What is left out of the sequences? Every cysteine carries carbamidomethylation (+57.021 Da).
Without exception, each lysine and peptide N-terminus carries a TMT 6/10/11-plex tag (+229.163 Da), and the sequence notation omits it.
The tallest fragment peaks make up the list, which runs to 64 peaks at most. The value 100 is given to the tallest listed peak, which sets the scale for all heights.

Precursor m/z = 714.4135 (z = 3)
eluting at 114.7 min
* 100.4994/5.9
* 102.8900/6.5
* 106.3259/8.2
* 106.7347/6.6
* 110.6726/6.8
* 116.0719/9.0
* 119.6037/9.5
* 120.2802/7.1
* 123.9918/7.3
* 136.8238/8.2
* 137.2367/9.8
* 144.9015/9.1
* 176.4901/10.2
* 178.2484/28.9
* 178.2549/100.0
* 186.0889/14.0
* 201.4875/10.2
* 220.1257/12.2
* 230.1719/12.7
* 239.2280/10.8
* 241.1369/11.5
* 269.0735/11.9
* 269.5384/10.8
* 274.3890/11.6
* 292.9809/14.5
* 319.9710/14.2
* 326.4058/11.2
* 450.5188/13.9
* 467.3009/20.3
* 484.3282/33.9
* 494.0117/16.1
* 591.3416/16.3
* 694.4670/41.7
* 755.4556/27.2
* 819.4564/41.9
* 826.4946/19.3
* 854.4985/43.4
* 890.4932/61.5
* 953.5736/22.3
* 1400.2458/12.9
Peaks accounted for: {"484.3282": "y4", "694.4670": "y6 +PI", "854.4985": "y7 +C", "953.5736": "y8 +V", "591.3416": "b3 +M[+15.9949]IT", "819.4564": "b5 +ID", "890.4932": "b6 +A", "467.3009": "y4-NH3", "755.4556": "b5-CH4SO", "826.4946": "b6-CH4SO", "230.1719": "intact tag"}
Candidate sequences:
* M[+15.9949]ITIDALGQVCPIPVIR, 0.90
Mods: oxidation on M1
Error: +11.0 ppm
Bonds covered: 7 of 16
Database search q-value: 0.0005
Protein match: SirA family protein (Dhaf_4588, B8FWU1)
Species: Desulfitobacterium hafniense
Residues the ladder does not order: M1-T3, I4-D5, L7-Q9, P12-I13, P14-R17

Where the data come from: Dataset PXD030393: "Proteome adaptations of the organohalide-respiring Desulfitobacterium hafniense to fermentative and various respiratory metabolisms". Source organism: Desulfitobacterium hafniense DCB-2. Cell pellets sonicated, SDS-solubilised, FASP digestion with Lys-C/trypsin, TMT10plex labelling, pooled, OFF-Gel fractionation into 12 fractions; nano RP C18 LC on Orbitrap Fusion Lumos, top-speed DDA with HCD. Conditions of this sample: strain: DCB-2; material: cells; extract: OFF-Gel peptide fraction; fraction: 05. Peptides were produced with trypsin as the protease. Precursors were fragmented using HCD; instrument: Orbitrap Fusion Lumos.